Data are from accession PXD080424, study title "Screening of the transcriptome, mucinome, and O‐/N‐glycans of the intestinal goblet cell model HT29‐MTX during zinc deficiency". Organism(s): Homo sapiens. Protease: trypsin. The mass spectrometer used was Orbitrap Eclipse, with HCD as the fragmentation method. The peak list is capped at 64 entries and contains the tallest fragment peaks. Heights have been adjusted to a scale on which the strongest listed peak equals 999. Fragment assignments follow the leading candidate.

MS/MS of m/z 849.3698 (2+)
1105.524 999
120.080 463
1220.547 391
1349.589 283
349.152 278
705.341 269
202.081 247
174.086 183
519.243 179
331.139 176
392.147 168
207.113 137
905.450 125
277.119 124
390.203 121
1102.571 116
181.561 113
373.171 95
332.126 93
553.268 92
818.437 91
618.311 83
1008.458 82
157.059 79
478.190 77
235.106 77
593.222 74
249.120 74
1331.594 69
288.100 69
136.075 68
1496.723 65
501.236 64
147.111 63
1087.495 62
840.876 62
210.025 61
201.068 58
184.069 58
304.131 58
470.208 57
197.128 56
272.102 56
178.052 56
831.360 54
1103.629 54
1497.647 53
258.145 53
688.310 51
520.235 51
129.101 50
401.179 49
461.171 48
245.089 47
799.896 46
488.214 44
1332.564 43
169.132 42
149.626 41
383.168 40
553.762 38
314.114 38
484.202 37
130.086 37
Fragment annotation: 147.111 y(1) | 390.203 y(3) | 519.243 y(4) | 618.311 y(5) | 705.341 y(6) | 818.437 y(7) | 905.450 y(8) | 1008.458 y(9) | 1105.524 y(10) | 553.268 y(10)²⁺ | 1220.547 y(11) | 1349.589 y(12) | 202.081 b(2) | 349.152 b(3) | 478.190 b(4) | 593.222 b(5) | 129.101 y(1)-H2O | 130.086 y(1)-NH3 | 258.145 y(2)-H2O | 373.171 y(3)-NH3 | 501.236 y(4)-H2O | 688.310 y(6)-NH3 | 1087.495 y(10)-H2O | 1331.594 y(12)-H2O | 1332.564 y(12)-NH3 | 184.069 b(2)-H2O | 331.139 b(3)-H2O | 332.126 b(3)-NH3 | 461.171 b(4)-NH3 | 174.086 a(2) | 201.068 int. PC | 207.113 int. SF-CO | 235.106 int. SF | 277.119 int. FE | 288.100 int. PCS | 304.131 int. CSL | 392.147 int. FED | 488.214 int. PCSLS | 120.080 immonium F
Match: NSFEDPCSLSVENEK (prob. 99%)
Modified residues: none
Chemical formula: C70H108N18O29S
Calculated monoisotopic mass: 1696.7250 Da
Precursor error: +0.0 ppm
Bonds covered: 12 of 14
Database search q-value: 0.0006
Order not fixed by the main ion series: N1-S2, N13-E14